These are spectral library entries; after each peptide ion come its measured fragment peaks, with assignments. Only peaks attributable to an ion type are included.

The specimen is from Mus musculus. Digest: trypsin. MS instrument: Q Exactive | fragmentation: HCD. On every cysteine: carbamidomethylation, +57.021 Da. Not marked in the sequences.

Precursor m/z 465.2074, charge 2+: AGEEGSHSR
<pre>
> mz[84.04] = 12 <imm E-H2O>
> mz[101.07] = 11 <a2>
> mz[102.06] = 62 <imm E>
> mz[129.07] = 54 <b2>
> mz[258.11] = 32 <b3>
> mz[262.15] = 21 <y2>
> mz[327.65] = 18 <y6-H2O++>
> mz[392.17] = 40 <y7-H2O++>
> mz[399.21] = 16 <y3>
> mz[429.69] = 18 <y8++>
> mz[486.24] = 15 <y4>
> mz[543.26] = 100 <y5>
> mz[654.29] = 19 <y6-H2O>
> mz[672.31] = 68 <y6>
</pre>
P(correct): 99%